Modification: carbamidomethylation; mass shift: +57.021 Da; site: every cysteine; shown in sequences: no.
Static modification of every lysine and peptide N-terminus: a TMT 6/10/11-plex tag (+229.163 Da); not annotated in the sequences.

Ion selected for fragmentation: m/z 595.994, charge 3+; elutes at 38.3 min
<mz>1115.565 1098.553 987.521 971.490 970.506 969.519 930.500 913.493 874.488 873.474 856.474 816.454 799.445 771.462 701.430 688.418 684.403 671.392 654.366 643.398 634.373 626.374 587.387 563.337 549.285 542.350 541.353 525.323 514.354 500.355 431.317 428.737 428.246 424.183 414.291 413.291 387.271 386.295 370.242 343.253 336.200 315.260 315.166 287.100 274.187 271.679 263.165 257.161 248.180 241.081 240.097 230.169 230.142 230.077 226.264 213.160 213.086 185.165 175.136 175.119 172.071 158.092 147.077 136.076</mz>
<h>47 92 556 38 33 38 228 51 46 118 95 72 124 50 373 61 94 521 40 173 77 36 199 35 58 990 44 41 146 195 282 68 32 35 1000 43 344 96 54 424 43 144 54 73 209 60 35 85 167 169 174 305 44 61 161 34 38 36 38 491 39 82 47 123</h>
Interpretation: LAQEQGGGDNSLLVR
Probability: 99%
Mods: only the fixed ones | Formula: C72[13C]4H129N22[15N]O26 | Matched intensity: 80% | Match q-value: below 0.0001 | Protein's organism: Homo sapiens | Order taken from the database: none
Peak identities: 175.119 (y1), 274.187 (y2), 387.271 (y3), 500.355 (y4), 587.387 (y5), 701.430 (y6), 816.454 (y7), 873.474 (y8), 930.500 (y9), 987.521 (y10), 343.253 (b1), 414.291 (b2), 542.350 (b3), 671.392 (b4), 799.445 (b5), 856.474 (b6), 913.493 (b7), 970.506 (b8), 158.092 (y1-NH3), 257.161 (y2-NH3), 370.242 (y3-NH3), 684.403 (y6-NH3), 969.519 (y10-H2O), 1098.553 (y11-NH3), 549.285 (y11-H2O²⁺), 525.323 (b3-NH3), 654.366 (b4-NH3), 315.260 (a1), 386.295 (a2), 514.354 (a3), 643.398 (a4), 172.071 (int. GGG), 185.165 (int. LV-CO), 213.160 (int. LV), 230.077 (int. DN), 287.100 (int. GDN), 315.166 (int. NSL), 230.169 (tag ion)

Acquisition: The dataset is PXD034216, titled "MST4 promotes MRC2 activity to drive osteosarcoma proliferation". Organism of origin: Homo sapiens. Recorded for this sample: strain: SaOS-2; material: osteosarcoma cells; tmt mix: MST4 overexpression and empty vector control, three replicates each. The digest was prepared with trypsin. How were the spectra acquired? On Orbitrap Fusion, using HCD.